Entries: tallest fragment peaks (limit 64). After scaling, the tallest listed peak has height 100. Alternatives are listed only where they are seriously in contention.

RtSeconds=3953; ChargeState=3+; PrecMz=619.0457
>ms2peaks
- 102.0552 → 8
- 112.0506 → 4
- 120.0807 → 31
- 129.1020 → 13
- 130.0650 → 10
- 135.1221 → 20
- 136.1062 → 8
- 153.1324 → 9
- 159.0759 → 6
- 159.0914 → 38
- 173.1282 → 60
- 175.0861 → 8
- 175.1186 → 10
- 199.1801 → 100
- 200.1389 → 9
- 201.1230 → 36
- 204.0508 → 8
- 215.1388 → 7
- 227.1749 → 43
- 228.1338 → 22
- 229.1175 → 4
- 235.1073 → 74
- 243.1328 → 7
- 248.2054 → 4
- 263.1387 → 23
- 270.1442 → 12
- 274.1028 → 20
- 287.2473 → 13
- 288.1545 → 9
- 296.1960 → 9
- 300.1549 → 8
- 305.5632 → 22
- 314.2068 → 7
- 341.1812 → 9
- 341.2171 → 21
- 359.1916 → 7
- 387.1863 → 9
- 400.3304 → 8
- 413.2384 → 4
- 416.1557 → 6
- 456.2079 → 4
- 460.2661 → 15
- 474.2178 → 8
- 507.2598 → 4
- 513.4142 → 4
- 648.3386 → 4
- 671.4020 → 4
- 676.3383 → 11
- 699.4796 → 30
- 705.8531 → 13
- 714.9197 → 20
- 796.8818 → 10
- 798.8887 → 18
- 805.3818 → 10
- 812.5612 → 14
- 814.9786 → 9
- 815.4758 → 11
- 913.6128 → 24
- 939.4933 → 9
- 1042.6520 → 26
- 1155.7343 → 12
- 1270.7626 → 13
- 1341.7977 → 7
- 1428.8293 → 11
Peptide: ILSISADIETIGEILK[+6.0201]K[+6.0201] (very high)
Modified residues: a heavy SILAC label on K16 and a heavy SILAC label on K17
Calculated monoisotopic mass: 1854.1116 Da
Explained intensity: 47%
Bond coverage: 14 of 16
Source protein: Heterogeneous nuclear ribonucleoprotein K (Hnrnpk, P61979)
Position in protein: 87-103
Species: Mus musculus
Observed mass: 1854.115 Da
Residues whose order the peaks leave open: G12-E13
Peak identities:
153.1324  y1
287.2473  y2
400.3304  y3
513.4142  y4
699.4796  y6
812.5612  y7
913.6128  y8
1042.6520  y9
1155.7343  y10
1270.7626  y11
1341.7977  y12
671.4020  y12++
1428.8293  y13
714.9197  y13++
814.9786  y15++
227.1749  b2
314.2068  b3
135.1221  y1-H2O
136.1062  y1-NH3
296.1960  b3-H2O
199.1801  a2
270.1442  internal SIS-H2O
274.1028  internal SAD
288.1545  internal SIS
300.1549  internal ADI
359.1916  internal SISA
387.1863  internal ISAD
413.2384  internal IGEI
102.0552  immonium E
815.4758  y15++ isotope

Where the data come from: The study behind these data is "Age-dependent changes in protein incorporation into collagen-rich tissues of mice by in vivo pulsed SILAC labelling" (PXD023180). Organism(s): Mus musculus. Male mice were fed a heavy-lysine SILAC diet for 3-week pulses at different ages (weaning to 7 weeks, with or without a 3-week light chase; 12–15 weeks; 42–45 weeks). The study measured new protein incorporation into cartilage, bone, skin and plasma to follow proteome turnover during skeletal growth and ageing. The sample: treatment: pulsed SILAC heavy lysine diet. Proteolytic enzyme: trypsin. These are HCD spectra.